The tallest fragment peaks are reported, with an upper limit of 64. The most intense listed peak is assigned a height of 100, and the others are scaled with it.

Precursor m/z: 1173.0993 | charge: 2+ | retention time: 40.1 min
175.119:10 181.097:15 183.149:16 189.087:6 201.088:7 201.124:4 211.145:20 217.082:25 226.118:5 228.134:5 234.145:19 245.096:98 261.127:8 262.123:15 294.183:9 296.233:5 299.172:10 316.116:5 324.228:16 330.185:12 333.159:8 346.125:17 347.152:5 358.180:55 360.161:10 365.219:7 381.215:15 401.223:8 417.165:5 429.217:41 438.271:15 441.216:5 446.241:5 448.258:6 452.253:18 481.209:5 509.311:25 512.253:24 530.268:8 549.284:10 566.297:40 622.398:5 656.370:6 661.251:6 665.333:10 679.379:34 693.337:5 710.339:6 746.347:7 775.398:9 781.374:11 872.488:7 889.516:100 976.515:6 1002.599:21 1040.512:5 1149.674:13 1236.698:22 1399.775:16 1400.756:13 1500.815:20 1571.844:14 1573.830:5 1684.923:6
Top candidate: TDEAPM(ox)LATYSFLPIINAFSK (almost certain, 99%)
Molecular formula: C108H165N23O33S
Theoretical neutral mass: 2344.1661 Da
Mass error: +7.7 ppm
Backbone bonds with an ion: 16 of 20
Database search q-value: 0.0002
Taxon: Nitrospira moscoviensis
Measured neutral mass: 2344.184 Da
Residues whose order the peaks leave open: T1-D2, P5-M6, P14-I15, S20-K21
Interpreted peaks: 183.149 [int LP-CO], 189.087 [a2], 201.088 [int EA], 211.145 [int LP], 217.082 [b2], 228.134 [int IN], 234.145 [y2], 245.096 [int PM(ox)], 261.127 [int M(ox)L], 299.172 [int INA], 316.116 [int DEA], 324.228 [int LPI], 333.159 [int NAF], 346.125 [b3], 358.180 [int PM(ox)L], 381.215 [y3], 417.165 [b4], 429.217 [int APM(ox)L], 438.271 [int PIIN], 446.241 [int INAF], 452.253 [y4], 509.311 [int PIINA], 530.268 [int PM(ox)LAT], 566.297 [y5], 661.251 [b6], 679.379 [y6], 710.339 [b7-CH4SO], 781.374 [b8-CH4SO], 872.488 [y8-NH3], 889.516 [y8], 1002.599 [y9], 1149.674 [y10], 1236.698 [y11], 1399.775 [y12], 1500.815 [y13], 1571.844 [y14], 1684.923 [y15]

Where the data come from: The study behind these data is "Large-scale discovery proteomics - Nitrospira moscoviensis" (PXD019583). The biological material was derived from Nitrospira moscoviensis. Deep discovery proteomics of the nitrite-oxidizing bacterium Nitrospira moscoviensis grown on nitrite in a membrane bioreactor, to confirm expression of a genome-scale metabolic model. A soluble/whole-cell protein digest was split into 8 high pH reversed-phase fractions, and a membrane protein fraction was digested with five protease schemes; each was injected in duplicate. Conditions of this sample: strain: M-1; genome: NZ_CP011801.1; material: cells; medium: NOB mineral salts medium with nitrite; setting: membrane bioreactor, steady state; extract: membrane protein fraction (DDM solubilised). Peptides were produced with trypsin as the protease. The measurements were made on Q Exactive.